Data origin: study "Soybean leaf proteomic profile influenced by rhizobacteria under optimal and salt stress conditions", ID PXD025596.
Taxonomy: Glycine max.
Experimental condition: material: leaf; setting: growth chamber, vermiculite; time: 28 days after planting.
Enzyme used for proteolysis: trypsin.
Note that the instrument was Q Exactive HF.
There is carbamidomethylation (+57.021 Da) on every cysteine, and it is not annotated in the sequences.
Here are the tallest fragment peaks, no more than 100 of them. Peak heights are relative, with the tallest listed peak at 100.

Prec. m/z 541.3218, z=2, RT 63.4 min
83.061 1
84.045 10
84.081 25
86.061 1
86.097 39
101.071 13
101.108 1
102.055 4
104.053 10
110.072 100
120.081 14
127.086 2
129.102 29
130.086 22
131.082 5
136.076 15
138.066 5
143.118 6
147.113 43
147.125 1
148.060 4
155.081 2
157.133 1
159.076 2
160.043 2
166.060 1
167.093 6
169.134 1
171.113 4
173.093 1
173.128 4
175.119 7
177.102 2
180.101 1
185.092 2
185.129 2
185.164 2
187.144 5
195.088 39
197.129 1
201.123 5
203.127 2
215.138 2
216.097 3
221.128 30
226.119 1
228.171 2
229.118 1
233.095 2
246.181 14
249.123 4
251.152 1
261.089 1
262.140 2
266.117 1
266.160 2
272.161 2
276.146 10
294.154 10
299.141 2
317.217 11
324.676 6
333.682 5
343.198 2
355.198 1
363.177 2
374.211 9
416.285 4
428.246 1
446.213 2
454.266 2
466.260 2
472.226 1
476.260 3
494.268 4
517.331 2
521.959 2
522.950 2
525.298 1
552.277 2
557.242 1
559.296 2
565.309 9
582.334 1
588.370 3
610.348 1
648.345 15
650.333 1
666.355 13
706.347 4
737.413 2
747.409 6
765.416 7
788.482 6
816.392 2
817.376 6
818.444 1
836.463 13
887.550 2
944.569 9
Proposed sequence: HGVSIATVAVK [high]
Modified residues: none
Calculated monoisotopic mass: 1080.6291 Da
Explained intensity: 71%
Bond coverage: 9 of 10
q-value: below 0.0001
Source protein: NADP-dependent oxidoreductase domain-containing protein (LOC100790623, I1M4E6)
Position in protein: 311-321
Measured neutral mass: 1080.629 Da
Residues whose order the peaks leave open: S4-I5
Fragment ions: 84.081 is immonium K-NH3, 86.097 is immonium L/I, 101.108 is immonium K, 110.072 is immonium H, 129.102 is y1-H2O, 130.086 is y1-NH3, 143.118 is internal VA-CO, 147.113 is y1, 155.081 is internal AT-H2O, 157.133 is internal IA-CO, 167.093 is a2, 171.113 is internal VA, 173.093 is internal AT, 173.128 is internal SI-CO, 185.129 is internal IA, 195.088 is b2, 201.123 is internal SI, 228.171 is y2-H2O, 246.181 is y2, 266.160 is a3, 272.161 is internal SIA, 276.146 is b3-H2O, 294.154 is b3, 317.217 is y3, 324.676 is b7-H2O++, 333.682 is b7++, 343.198 is internal ATVA, 363.177 is b4-H2O, 374.211 is b8-H2O++, 416.285 is y4, 476.260 is b5-H2O, 494.268 is b5, 517.331 is y5, 565.309 is b6, 588.370 is y6, 648.345 is b7-H2O, 666.355 is b7, 747.409 is b8-H2O, 765.416 is b8, 788.482 is y8, 818.444 is b9-H2O, 836.463 is b9, 887.550 is y9, 944.569 is y10